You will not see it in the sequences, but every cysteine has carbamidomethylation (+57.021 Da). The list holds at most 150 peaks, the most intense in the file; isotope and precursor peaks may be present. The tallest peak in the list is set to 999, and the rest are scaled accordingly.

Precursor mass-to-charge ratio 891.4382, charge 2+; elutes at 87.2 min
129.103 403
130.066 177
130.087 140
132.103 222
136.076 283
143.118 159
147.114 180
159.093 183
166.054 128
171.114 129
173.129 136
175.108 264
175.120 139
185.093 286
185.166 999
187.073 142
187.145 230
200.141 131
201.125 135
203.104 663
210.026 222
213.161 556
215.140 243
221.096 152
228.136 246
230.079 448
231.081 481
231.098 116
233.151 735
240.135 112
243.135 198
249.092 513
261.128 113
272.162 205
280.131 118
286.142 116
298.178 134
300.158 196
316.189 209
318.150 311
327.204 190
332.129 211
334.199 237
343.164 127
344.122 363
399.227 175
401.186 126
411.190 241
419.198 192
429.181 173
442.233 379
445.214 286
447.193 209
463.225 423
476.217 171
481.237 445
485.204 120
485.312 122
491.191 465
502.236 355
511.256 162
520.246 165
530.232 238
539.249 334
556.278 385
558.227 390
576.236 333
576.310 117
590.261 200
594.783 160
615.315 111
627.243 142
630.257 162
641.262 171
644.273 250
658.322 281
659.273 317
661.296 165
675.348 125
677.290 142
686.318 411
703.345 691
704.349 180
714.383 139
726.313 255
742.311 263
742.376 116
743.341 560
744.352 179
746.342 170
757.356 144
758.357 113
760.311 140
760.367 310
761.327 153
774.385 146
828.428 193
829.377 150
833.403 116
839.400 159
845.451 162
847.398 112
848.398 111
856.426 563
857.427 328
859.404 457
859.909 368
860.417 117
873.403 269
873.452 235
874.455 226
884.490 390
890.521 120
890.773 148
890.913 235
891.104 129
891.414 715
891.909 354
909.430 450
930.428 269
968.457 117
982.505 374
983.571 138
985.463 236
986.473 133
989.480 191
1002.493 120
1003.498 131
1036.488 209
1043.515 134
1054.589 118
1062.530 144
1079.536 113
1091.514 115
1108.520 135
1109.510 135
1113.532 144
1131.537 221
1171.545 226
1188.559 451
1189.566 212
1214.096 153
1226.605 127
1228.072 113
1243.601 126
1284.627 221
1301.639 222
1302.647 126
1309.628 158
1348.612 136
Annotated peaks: y1 = 132.103, y2 = 233.151, y3 = 334.199, y4 = 481.237, y8 = 909.430, y10 = 1079.536, y11 = 1226.605, b2 = 213.161, b3 = 327.204, b4 = 442.233, b5 = 556.278, b6 = 703.345, b7 = 760.367, b8 = 873.452, b9 = 1002.493, b10 = 1131.537, b11 = 1188.559, b12 = 1301.639, y2-H2O = 215.140, y3-H2O = 316.189, y4-H2O = 463.225, y5-H2O = 576.310, b5-NH3 = 539.249, b6-NH3 = 686.318, b7-NH3 = 743.341, b8-NH3 = 856.426, b9-NH3 = 985.463, b10-H2O = 1113.532, b12-NH3 = 1284.627, a2 = 185.166, a6 = 675.348, a8 = 845.451, int(GIE) = 300.158, int(GLM[Oxidation]) = 318.150, int(IND) = 343.164, int(NDN) = 344.122, int(GLM[Oxidation]T) = 419.198, int(EGLM[Oxidation]) = 447.193, int(NDNF) = 491.191, b6 13C = 704.349, b8-NH3 13C = 857.427, b8 13C = 874.455, b9-NH3 13C = 986.473, b9 13C = 1003.498, b11 13C = 1189.566, b12 13C = 1302.647
Candidates, best first:
* VINDNFGIEEGLM[Oxidation]TTI, probability 0.99
Modified residues: oxidation on M13
Formula: C77H124N18O28S
Calculated mass: 1780.8553 Da
Error: +3.7 ppm
Share of listed intensity explained: 40%
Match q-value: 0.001
Measured neutral mass: 1780.862 Da
Specificity: one end was not made by the enzyme

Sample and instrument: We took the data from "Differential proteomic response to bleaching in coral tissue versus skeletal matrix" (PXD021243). The sample: organism: Montipora capitata; material: skeletal matrix; treatment: non-bleached. For digestion, trypsin was used. Mass spectrometer: Q Exactive. Fragmentation method: HCD.